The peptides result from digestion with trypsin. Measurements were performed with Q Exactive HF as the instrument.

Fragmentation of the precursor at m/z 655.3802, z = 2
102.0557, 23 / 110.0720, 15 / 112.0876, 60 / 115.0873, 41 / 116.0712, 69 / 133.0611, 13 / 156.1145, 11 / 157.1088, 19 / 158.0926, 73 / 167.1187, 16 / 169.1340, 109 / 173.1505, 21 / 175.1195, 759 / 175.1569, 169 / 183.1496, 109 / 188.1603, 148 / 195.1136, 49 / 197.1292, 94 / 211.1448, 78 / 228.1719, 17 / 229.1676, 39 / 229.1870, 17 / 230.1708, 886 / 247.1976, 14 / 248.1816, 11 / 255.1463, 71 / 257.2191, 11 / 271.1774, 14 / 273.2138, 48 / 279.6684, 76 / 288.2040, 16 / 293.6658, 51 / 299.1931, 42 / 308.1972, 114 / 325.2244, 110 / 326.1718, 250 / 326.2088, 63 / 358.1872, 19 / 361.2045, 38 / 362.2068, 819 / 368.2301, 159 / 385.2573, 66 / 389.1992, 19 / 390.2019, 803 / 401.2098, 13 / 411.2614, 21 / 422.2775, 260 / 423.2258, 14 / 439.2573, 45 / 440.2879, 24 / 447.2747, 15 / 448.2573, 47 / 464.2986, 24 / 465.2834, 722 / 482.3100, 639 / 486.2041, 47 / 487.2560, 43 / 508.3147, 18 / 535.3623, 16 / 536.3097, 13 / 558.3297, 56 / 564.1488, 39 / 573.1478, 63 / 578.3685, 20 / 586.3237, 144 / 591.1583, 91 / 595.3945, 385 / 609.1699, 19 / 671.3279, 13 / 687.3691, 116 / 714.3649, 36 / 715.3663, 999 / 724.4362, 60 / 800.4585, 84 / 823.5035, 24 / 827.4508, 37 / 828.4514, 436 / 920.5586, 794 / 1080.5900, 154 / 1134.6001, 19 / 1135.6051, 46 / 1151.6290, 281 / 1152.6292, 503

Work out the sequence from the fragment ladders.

Precursor neutral mass is 1308.746 Da (m/z 655.3802, charge state 2+).

The y-ion series, read from the C-terminus, with a start of 19.018 (water plus a proton):
y1 175.1195: +156.1017 = R
y2 288.2040: +113.0845 = L/I
y3 385.2573: +97.0533 = P
y4 482.3100: +97.0527 = P
y5 595.3945: +113.0845 = L/I
y6 724.4362: +129.0417 = E
y7 823.5035: +99.0673 = V
y8 920.5586: +97.0551 = P
From the final y ion to the whole peptide (MH+): 389.19 = C(+57.02) with the terminal +229.16

b ladder from the N-terminus, baseline proton = 1.007:
b1 390.2019: +389.1946 = C(+57.02) with the terminal +229.16
b2 487.2560: +97.0541 = P
b3 586.3237: +99.0677 = V
b4 715.3663: +129.0426 = E
b5 828.4514: +113.0851 = L/I

Matched to [+229.1629]-C[+57.0215]PVEIPPIR, 1308.743 Da calc. The ladders do not distinguish L from I.

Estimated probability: 0.99
Matched peaks: imm. E 102.0557; imm. R-NH3 112.0876; y1-H2O 157.1088; y1-NH3 158.0926; int. PP-CO 167.1187; int. PV-CO 169.1340; y1 175.1195; int. IP-CO 183.1496; int. PP 195.1136; int. PV 197.1292; int. IP 211.1448; tag ion 230.1708; y2-NH3 271.1774; y2 288.2040; int. IPP 308.1972; int. PVE 326.1718; a1 362.2068; y3-NH3 368.2301; y3 385.2573; b1 390.2019; int. PVEI 439.2573; y4-H2O 464.2986; y4-NH3 465.2834; y4 482.3100; b2 487.2560; int. PVEIP 536.3097; a3 558.3297; y5-NH3 578.3685; b3 586.3237; y5 595.3945; a4 687.3691; b4 715.3663; y6 724.4362; a5 800.4585; y7 823.5035; b5 828.4514; y8 920.5586